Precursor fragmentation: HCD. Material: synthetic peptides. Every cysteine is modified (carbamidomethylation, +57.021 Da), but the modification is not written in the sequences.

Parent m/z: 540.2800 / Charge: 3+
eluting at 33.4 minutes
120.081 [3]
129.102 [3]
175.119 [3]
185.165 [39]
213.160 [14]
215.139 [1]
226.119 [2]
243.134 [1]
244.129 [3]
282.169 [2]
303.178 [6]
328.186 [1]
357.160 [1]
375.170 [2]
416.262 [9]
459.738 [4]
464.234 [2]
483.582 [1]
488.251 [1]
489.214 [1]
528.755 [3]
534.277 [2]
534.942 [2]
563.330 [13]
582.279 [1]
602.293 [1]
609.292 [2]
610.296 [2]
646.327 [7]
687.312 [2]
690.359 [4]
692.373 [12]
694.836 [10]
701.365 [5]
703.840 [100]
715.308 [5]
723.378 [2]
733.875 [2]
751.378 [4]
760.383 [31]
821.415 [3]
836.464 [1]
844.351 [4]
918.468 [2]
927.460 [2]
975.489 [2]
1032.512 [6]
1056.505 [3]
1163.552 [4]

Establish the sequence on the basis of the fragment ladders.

The precursor appears at m/z 540.2800 with charge 3+; its neutral mass is 1617.818 Da.

From the C-terminus, the y series, with water plus one proton (19.018) as its origin:
y1 175.119: +156.101 = R
y2 303.178: +128.059 = Q
y3 416.262: +113.084 = L/I
y4 563.330: +147.068 = F
y5 692.373: +129.043 = E
y6 821.415: +129.042 = E
y7 918.468: +97.053 = P
y8 975.489: +57.021 = G
y9 1032.512: +57.023 = G
y10 1163.552: +131.040 = M
Spacing between the final y ion and MH+: 455.27 = residues not identified by this step

b ladder as read from the N-terminus, with a proton (1.007) as the base:
b2 213.160: +212.153 = a gap that may be L/I + V (this step gives no order)
b3 328.186: +115.026 = D
b(n) 701.365: +373.179 = residues not identified by this step
b(n) 927.460: +226.095 = a gap that may be E + P (this step gives no order)
b(n) 1056.505: +129.045 = E

Across the two ladders, b 328.186 to the complement of y 1163.552: 128.09 = K

Sequence with mass gaps: <gap 212.153>DKMGGPEEFLQR. L is written for L/I.

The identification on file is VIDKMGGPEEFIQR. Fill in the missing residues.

212.153 = VI (calculated 212.152)
Peptide mass: 1617.818 Da (calculated).

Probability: 99%
Peak labels: 120.081 imm. F; 175.119 y1; 185.165 a2; 213.160 b2; 244.129 internal DK; 282.169 y4++; 303.178 y2; 328.186 b3; 375.170 internal DKM; 416.262 y3; 459.738 y7++; 464.234 b9++; 488.251 y8++; 528.755 b10++; 534.277 p-H2O+++; 563.330 y4; 582.279 y10++; 602.293 b11++; 646.327 y11++; 692.373 y5; 694.836 y12-H2O++; 701.365 b7; 703.840 y12++; 751.378 y13-H2O++; 760.383 y13++; 821.415 y6; 918.468 y7; 927.460 b9; 975.489 y8; 1032.512 y9; 1056.505 b10; 1163.552 y10